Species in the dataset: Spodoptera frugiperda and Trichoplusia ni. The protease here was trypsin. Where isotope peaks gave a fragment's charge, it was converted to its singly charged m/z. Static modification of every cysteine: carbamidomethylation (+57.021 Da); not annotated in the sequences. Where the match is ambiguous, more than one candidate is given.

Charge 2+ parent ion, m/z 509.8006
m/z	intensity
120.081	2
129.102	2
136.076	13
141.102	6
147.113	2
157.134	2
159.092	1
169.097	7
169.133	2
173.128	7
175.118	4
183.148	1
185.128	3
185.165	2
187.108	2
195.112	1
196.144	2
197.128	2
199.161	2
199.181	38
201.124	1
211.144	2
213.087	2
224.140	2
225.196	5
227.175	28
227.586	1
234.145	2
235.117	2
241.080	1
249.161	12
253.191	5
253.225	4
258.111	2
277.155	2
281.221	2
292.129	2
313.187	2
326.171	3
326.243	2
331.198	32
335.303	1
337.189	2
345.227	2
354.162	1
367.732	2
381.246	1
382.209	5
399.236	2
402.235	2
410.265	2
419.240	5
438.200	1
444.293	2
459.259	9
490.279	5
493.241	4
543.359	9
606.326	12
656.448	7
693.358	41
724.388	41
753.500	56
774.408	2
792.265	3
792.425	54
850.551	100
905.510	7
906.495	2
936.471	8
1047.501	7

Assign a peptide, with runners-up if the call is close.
{"LLVSFGAPSK": "firm, 99%"}

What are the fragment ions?
Imm-F (120.081) | y1-H2O (129.102) | y1 (147.113) | a2 (199.181) | b2 (227.175) | y2 (234.145) | int SFG (292.129) | y3-H2O (313.187) | b3 (326.243) | y3 (331.198) | y4 (402.235) | y5 (459.259) | y6 (606.326) | y7 (693.358) | y8-H2O (774.408) | y8 (792.425) | y9 (905.510)

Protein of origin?
UDP-glucuronosyltransferase (LOC113499657, A0A7E5W5P7, Trichoplusia ni), residues 23 to 32.

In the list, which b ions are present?
b2 and b3.

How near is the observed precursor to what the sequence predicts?
Theory gives m/z 509.8002; the error is then +0.8 ppm.

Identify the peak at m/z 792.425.
m/z 792.425: y8, the last 8 residues (VSFGAPSK), charge 1+.